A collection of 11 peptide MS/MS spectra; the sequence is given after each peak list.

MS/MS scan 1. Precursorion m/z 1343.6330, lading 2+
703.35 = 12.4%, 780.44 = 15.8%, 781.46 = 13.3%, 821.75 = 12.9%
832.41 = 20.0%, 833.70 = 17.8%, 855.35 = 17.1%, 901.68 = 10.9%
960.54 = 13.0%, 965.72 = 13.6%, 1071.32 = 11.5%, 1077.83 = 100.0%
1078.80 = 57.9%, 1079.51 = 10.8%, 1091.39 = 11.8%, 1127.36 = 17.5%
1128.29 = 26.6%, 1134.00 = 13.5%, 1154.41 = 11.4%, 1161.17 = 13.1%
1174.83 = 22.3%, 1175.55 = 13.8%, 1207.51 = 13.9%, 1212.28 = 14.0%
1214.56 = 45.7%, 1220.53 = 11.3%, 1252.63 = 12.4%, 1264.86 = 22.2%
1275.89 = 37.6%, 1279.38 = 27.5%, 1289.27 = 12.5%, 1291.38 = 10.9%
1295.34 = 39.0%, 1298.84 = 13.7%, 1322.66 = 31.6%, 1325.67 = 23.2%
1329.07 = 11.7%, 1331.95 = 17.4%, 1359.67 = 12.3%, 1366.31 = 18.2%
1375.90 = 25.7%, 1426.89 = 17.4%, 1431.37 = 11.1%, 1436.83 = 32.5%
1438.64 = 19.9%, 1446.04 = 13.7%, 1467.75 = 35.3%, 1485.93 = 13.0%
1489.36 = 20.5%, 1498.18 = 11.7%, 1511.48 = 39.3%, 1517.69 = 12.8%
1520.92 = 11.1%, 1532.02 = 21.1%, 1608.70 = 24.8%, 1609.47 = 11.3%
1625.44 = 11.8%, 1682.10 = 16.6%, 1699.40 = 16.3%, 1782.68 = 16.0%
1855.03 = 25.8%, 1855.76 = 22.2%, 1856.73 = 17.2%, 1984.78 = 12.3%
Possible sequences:
1) (+229.16)-GTWEELC(+57.02)NSC(+57.02)EMENEVLK(+229.16) | 0.90
Molecular formula: C107[13C]8H182N26[15N]2O39S3; Mass error: +0.9 ppm; Source protein: Fatty acid CoA ligase Acsl3 (ACSL3, O95573)
Identified fragments:
960.54  y6
1091.39  y7
1220.53  y8
1467.75  y10
1855.03  y13
703.35  b4
832.41  b5
1855.76  b13
1856.73  b13 13C

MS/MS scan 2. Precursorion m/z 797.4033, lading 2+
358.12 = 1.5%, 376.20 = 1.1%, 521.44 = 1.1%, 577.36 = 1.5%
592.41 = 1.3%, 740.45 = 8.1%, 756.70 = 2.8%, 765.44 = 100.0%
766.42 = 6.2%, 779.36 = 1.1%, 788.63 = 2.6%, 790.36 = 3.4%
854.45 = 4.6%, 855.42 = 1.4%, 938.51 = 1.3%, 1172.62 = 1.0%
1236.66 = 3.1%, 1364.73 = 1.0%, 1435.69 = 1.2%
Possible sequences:
1) (+229.16)-QYAM(+15.99)DYSNK(+229.16) | 0.90
Molecular formula: C64[13C]8H110N14[15N]2O22S; Mass error: +0.6 ppm; Source protein: Interferon-induced protein with tetratricopeptide repeats 3 (IFIT3, O14879)
Identified fragments:
577.36  y3
740.45  y4
1236.66  y8
592.41  b3
854.45  b5
788.63  prec-H2O^2+

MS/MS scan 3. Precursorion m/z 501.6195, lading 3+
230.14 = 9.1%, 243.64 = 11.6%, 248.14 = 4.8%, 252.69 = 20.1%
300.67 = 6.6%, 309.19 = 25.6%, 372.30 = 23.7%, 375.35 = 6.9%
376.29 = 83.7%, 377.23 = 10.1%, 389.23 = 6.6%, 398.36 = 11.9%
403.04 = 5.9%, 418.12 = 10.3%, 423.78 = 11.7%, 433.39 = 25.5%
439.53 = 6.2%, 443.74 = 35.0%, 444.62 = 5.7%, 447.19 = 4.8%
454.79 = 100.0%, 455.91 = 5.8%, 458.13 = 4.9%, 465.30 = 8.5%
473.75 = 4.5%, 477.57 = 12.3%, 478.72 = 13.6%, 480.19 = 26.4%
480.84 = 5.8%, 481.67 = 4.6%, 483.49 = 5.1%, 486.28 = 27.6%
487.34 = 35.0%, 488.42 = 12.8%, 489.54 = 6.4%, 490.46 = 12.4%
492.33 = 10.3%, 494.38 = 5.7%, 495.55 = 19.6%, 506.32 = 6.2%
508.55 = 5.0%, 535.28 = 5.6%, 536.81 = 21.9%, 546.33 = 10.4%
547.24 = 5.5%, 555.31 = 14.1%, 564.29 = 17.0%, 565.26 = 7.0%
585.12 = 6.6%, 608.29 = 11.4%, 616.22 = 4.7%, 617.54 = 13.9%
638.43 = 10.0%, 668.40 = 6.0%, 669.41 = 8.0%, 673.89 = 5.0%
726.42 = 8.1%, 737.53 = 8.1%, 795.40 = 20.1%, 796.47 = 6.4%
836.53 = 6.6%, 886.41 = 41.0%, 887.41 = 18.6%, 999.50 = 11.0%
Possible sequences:
1) (+229.16)-YIYGC(+57.02)LQK(+229.16) | 0.99
Molecular formula: C64[13C]8H113N13[15N]2O17S; Mass error: -0.1 ppm; Source protein: Ras GTPase-activating protein 1 (RASA1, P20936)
Identified fragments:
376.29  y1
252.69  y2^2+
617.54  y3
309.19  y3^2+
389.23  y4^2+
418.12  y5^2+
506.32  b2
669.41  b3
726.42  b4
886.41  b5
443.74  b5^2+
999.50  b6
564.29  b7^2+
486.28  y2-H2O
487.34  y2-NH3
377.23  y1 13C
488.42  y2-NH3 13C
887.41  b5 13C

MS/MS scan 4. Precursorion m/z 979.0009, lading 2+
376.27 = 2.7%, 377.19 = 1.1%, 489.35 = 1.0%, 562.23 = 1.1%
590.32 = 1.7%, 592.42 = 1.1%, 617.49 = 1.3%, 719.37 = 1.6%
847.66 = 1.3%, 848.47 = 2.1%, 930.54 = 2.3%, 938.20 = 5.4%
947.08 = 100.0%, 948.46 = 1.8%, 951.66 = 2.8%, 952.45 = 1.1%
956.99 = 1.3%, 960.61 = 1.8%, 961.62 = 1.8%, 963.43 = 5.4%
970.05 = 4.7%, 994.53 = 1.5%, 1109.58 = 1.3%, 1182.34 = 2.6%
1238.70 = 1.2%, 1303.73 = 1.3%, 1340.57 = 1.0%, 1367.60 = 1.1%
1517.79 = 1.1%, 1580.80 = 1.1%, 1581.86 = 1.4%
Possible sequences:
1) (+229.16)-FNVEEDM(+15.99)TEQIK(+229.16) | 0.99
Molecular formula: C79[13C]8H139N17[15N]2O29S; Mass error: -2.2 ppm; Source protein: S-adenosylmethionine-dependent nucleotide dehydratase RSAD2 (RSAD2, Q8WXG1)
Identified fragments:
376.27  y1
489.35  y2
590.32  b3
719.37  b4
848.47  b5
963.43  b6
1340.57  b9
970.05  prec-H2O^2+

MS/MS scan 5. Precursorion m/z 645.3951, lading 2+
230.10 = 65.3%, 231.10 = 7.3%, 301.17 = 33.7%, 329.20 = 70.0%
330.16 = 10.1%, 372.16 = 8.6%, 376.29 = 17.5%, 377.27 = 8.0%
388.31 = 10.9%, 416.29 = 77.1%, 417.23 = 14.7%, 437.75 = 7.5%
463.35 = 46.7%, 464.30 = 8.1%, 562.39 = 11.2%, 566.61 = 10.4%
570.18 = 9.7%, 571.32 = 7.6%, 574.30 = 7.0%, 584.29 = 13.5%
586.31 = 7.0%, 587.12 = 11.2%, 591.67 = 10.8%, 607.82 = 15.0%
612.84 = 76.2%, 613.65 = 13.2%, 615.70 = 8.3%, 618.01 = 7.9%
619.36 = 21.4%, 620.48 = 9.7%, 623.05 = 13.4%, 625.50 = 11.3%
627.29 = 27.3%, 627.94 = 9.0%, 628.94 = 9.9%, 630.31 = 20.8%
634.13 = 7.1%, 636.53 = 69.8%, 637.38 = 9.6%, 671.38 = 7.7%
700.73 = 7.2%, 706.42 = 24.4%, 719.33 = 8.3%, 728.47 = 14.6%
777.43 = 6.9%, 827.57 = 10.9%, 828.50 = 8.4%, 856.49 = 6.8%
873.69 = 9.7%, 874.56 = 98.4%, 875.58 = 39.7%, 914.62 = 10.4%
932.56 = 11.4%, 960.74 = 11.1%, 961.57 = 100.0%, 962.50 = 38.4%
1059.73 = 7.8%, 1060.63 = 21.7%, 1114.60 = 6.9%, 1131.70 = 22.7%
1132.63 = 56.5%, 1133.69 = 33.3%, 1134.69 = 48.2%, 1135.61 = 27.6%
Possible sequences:
1) (+229.16)-VSPASGVSK(+229.16) | 0.99
Molecular formula: C51[13C]8H102N12[15N]2O17; Mass error: +0.0 ppm; Source protein: Transcription termination factor 2 (TTF2, Q9UNY4)
Identified fragments:
376.29  y1
463.35  y2
562.39  y3
619.36  y4
706.42  y5
777.43  y6
874.56  y7
437.75  y7^2+
961.57  y8
329.20  b1
416.29  b2
584.29  b4
671.38  b5
728.47  b6
827.57  b7
914.62  b8
856.49  y7-H2O
301.17  a1
388.31  a2
636.53  prec-H2O^2+
417.23  b2 13C
464.30  y2 13C
620.48  y4 13C
875.58  y7 13C
962.50  y8 13C

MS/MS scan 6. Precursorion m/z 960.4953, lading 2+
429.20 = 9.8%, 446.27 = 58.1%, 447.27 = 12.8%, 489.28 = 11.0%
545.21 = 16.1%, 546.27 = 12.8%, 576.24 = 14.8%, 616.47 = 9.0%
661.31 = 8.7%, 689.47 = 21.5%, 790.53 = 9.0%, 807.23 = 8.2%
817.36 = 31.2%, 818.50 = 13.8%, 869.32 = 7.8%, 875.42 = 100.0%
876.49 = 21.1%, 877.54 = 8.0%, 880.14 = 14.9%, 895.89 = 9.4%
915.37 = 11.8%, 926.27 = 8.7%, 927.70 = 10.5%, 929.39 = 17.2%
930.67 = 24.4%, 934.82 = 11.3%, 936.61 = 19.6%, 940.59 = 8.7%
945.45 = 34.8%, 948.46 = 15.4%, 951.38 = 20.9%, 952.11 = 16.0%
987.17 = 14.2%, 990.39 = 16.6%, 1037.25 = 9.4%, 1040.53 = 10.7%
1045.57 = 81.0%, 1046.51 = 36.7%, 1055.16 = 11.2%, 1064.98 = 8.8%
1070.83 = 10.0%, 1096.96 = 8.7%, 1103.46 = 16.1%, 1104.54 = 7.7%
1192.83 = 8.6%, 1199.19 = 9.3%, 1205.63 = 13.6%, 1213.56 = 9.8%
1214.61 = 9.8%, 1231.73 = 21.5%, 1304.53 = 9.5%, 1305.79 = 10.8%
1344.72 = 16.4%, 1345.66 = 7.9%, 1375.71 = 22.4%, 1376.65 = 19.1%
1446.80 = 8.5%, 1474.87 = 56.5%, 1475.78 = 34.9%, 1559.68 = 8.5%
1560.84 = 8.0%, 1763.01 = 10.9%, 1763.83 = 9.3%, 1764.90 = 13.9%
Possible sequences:
1) (+229.16)-MQSLQLDC(+57.02)VAVPSSR | 0.99
Molecular formula: C77[13C]4H139N22[15N]O26S2; Mass error: -2.5 ppm; Source protein: Receptor-interacting serine/threonine-protein kinase 1 (RIPK1, Q13546)
Identified fragments:
446.27  y4
545.21  y5
875.42  y8
990.39  y9
1103.46  y10
1231.73  y11
1344.72  y12
1559.68  y14
489.28  b2
576.24  b3
689.47  b4
817.36  b5
930.67  b6
1045.57  b7
1205.63  b8
1304.53  b9
1375.71  b10
1474.87  b11
1213.56  y11-H2O
661.31  a4
429.20  y4-NH3 or y8-H2O^2+
616.47  y6 or y11^2+
951.38  prec-H2O^2+
447.27  y4 13C
818.50  b5 13C
876.49  y8 13C
1046.51  b7 13C
1104.54  y10 13C
1345.66  y12 13C
1376.65  b10 13C
1475.78  b11 13C
1560.84  y14 13C

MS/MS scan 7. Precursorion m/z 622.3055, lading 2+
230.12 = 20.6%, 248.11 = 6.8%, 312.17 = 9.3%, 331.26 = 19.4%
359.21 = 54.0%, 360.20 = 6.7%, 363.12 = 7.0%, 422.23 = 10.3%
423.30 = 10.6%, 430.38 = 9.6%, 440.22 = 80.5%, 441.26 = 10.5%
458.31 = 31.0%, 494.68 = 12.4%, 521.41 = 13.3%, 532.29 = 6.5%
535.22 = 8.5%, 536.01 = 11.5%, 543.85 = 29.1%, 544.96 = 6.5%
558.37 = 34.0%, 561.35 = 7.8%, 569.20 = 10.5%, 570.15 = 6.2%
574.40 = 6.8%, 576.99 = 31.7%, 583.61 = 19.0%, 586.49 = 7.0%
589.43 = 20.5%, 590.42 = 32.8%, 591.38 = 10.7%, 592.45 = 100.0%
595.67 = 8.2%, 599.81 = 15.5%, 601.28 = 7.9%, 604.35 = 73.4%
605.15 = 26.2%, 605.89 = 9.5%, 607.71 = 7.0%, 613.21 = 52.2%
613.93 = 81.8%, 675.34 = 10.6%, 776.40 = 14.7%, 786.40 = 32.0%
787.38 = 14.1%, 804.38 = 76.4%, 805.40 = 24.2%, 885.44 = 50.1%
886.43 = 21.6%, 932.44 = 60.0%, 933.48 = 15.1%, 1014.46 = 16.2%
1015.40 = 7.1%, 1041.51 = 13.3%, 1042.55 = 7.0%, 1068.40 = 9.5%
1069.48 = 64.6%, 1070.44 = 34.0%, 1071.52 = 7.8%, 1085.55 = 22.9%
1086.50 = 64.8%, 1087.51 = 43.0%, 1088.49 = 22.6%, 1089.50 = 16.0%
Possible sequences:
1) (+229.16)-EVC(+57.02)GEQHR | 0.99
Molecular formula: C47[13C]4H83N16[15N]O17S; Mass error: -1.1 ppm; Source protein: Formin-like protein 1 (FMNL1, O95466)
Identified fragments:
312.17  y2
440.22  y3
569.20  y4
786.40  y6
885.44  y7
359.21  b1
458.31  b2
675.34  b4
804.38  b5
932.44  b6
1069.48  b7
535.22  b7^2+
422.23  y3-H2O
423.30  y3-NH3
601.28  b3-NH3
331.26  a1
430.38  a2
590.42  a3
776.40  a5
1041.51  a7
613.21  prec-H2O^2+
360.20  b1 13C
441.26  y3 13C
787.38  y6 13C
805.40  b5 13C
886.43  y7 13C
933.48  b6 13C
1070.44  b7 13C

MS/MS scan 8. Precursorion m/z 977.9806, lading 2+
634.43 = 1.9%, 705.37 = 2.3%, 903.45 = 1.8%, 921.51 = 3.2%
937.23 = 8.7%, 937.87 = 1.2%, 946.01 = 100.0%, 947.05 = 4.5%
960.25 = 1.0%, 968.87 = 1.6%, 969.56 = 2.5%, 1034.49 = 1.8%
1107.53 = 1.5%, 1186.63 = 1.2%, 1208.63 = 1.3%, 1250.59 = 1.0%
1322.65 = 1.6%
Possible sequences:
1) (+229.16)-QM(+15.99)QNTGESEASGNK(+229.16) | 0.90
Molecular formula: C72[13C]8H133N21[15N]2O31S; Mass error: -0.1 ppm; Source protein: Interferon-induced protein with tetratricopeptide repeats 3 (IFIT3, O14879)
Identified fragments:
634.43  y4
705.37  y5
921.51  y7
1034.49  b7
1250.59  b9
903.45  y7-H2O

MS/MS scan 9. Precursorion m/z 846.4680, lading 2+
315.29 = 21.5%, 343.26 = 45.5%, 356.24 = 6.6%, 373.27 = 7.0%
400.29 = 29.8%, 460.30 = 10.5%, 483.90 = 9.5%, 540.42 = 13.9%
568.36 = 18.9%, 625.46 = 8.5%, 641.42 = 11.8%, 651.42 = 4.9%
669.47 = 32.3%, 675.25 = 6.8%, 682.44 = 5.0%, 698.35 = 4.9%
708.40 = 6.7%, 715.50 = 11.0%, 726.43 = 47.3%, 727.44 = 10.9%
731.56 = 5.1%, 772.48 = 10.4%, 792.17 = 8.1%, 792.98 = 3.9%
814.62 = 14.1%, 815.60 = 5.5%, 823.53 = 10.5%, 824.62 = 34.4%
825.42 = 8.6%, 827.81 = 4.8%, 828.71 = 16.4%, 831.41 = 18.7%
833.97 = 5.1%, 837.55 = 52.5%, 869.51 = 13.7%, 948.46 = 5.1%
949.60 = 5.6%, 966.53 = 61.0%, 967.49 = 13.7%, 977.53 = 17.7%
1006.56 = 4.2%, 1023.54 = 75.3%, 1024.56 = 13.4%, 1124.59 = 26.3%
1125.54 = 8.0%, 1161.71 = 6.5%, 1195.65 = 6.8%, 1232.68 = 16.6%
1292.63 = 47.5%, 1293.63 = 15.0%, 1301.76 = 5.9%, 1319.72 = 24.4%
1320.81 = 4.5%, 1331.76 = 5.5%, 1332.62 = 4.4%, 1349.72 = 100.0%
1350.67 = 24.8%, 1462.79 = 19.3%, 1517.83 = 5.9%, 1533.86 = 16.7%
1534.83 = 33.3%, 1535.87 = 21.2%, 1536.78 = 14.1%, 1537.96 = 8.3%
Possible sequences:
1) (+229.16)-LGPATGPPGPSASPTR | 0.99
Molecular formula: C71[13C]4H123N20[15N]O23; Mass error: +0.5 ppm; Source protein: Palmitoyltransferase ZDHHC8 (ZDHHC8, Q9ULC8)
Identified fragments:
373.27  y3
460.30  y4
715.50  y7
772.48  y8
869.51  y9
966.53  y10
483.90  y10^2+
1023.54  y11
1124.59  y12
1195.65  y13
1292.63  y14
1349.72  y15
675.25  y15^2+
343.26  b1
400.29  b2
568.36  b4
669.47  b5
726.43  b6
823.53  b7
977.53  b9
1161.71  b11
1232.68  b12
1319.72  b13
1517.83  b15
356.24  y3-NH3
948.46  y10-H2O
1006.56  y11-NH3
1331.76  y15-H2O
651.42  b5-H2O
708.40  b6-H2O
1301.76  b13-H2O
315.29  a1
540.42  a4
641.42  a5
837.55  prec-H2O^2+
727.44  b6 13C
967.49  y10 13C
1024.56  y11 13C
1125.54  y12 13C
1293.63  y14 13C
1320.81  b13 13C
1350.67  y15 13C

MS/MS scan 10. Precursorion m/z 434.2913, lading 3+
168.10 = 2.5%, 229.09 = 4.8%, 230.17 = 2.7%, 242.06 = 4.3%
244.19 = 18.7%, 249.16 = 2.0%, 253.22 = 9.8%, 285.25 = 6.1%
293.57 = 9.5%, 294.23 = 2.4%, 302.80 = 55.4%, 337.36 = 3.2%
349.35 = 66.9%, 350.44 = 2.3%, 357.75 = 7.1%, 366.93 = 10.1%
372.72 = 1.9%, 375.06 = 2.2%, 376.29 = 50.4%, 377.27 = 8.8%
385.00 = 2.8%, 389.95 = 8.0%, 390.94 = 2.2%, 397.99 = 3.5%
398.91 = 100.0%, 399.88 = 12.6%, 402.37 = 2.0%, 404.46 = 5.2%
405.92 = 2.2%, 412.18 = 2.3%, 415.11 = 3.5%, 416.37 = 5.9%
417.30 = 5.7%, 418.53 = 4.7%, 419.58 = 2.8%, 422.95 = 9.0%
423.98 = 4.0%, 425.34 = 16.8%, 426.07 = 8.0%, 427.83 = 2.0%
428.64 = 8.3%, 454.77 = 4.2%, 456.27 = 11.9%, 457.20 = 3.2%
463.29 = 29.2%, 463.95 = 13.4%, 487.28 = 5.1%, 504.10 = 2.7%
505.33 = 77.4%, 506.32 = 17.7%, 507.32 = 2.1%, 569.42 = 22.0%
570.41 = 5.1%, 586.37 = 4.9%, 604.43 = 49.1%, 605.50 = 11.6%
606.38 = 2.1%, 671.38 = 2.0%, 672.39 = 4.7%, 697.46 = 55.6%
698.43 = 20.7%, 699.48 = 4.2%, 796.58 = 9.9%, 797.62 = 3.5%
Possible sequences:
1) (+229.16)-LILQVEK(+229.16) | 0.99
Molecular formula: C55[13C]8H111N11[15N]2O15; Mass error: -0.8 ppm; Source protein: Receptor-type tyrosine-protein phosphatase kappa (PTPRK, Q15262)
Identified fragments:
376.29  y1
505.33  y2
253.22  y2^2+
604.43  y3
302.80  y3^2+
366.93  y4^2+
456.27  b2
569.42  b3
697.46  b4
349.35  b4^2+
796.58  b5
398.91  b5^2+
463.29  b6^2+
487.28  y2-H2O
586.37  y3-H2O
428.64  prec-H2O^3+
377.27  y1 13C
457.20  b2 13C
506.32  y2 13C
570.41  b3 13C
605.50  y3 13C
698.43  b4 13C
797.62  b5 13C

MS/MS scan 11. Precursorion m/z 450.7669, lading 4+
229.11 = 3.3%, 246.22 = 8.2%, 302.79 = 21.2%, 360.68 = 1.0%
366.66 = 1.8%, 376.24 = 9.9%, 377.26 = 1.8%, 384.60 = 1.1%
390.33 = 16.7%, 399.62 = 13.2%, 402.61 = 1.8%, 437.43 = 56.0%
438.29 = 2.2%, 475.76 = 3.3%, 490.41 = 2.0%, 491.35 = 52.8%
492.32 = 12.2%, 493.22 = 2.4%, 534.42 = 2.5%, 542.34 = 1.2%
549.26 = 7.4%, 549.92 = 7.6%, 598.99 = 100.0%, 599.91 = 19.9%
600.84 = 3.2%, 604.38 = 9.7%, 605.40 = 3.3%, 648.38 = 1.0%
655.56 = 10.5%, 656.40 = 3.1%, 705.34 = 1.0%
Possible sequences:
1) (+229.16)-M(+15.99)LVQTHLQDLK(+229.16) | 0.99
Molecular formula: C74[13C]8H140N18[15N]2O22S; Mass error: +0.2 ppm; Source protein: Septin-1 (SEPTIN1, Q8WYJ6)
Identified fragments:
376.24  y1
604.38  y3
302.79  y3^2+
491.35  y6^2+
490.41  b2
598.99  b8^2+
605.40  y3 13C

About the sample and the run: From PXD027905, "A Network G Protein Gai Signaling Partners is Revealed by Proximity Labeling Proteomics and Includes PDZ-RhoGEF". Taxonomy: Homo sapiens. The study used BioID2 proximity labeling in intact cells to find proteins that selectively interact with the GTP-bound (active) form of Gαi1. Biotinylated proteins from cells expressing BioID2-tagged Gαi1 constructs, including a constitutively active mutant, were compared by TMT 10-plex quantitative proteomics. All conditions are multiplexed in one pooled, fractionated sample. Protein digestion was performed with trypsin. Which instrument and fragmentation? Orbitrap Fusion and CID. Expect fragment mass errors of up to 0.5 m/z.